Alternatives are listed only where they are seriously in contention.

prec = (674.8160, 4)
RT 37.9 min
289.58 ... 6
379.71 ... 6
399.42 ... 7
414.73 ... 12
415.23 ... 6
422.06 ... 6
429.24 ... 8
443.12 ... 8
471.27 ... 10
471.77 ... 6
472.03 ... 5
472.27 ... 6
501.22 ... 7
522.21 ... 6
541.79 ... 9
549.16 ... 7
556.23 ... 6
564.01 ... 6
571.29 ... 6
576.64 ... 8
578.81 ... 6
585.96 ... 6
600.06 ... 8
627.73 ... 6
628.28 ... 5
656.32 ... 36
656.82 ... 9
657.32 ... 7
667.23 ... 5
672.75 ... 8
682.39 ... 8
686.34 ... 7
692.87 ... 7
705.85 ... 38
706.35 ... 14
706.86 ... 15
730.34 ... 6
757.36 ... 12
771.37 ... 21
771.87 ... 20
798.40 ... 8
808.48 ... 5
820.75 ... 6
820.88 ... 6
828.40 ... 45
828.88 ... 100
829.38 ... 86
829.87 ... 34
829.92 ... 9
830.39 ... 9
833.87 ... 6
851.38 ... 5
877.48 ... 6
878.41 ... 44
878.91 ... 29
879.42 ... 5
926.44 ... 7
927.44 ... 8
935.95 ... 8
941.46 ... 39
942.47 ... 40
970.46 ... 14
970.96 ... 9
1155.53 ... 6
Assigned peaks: 682.39: y5, 926.44: y7, 541.79: y9²⁺, 656.32: y11²⁺, 705.85: y12²⁺, 771.37: y13²⁺, 828.88: y14²⁺, 878.41: y15²⁺, 970.46: y17²⁺, 429.24: b4, 686.34: b6, 757.36: b7, 828.40: b8, 414.73: b8²⁺, 941.46: b9, 1155.53: b11, 471.27: b9²⁺ or y12³⁺
Suggested sequence: GKDQQEAALVDMVNDGVEDLRCKY (prob. 90%)
Modified residues: none
Formula: C112H182N32O41S2
Precursor error: -8.6 ppm
Intensity explained: 45%
Backbone bonds with an ion: 12 of 23
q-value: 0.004
Protein: Glutathione S-transferase P (GSTP1, P09211)
Residues: 81-104
Organism: Homo sapiens
Order taken from the database: G1-Q4, Q5-E6, N14-D15, G16-V17, E18-D19, L20-Y24

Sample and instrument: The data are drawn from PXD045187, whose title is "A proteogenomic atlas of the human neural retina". The sample was obtained from Homo sapiens. The sample: material: neural retina; clinical group: healthy (no visual impairment). The digest was prepared with chymotrypsin. Data were collected on timsTOF Pro 2. Fragment m/z values are accurate only to about 0.5.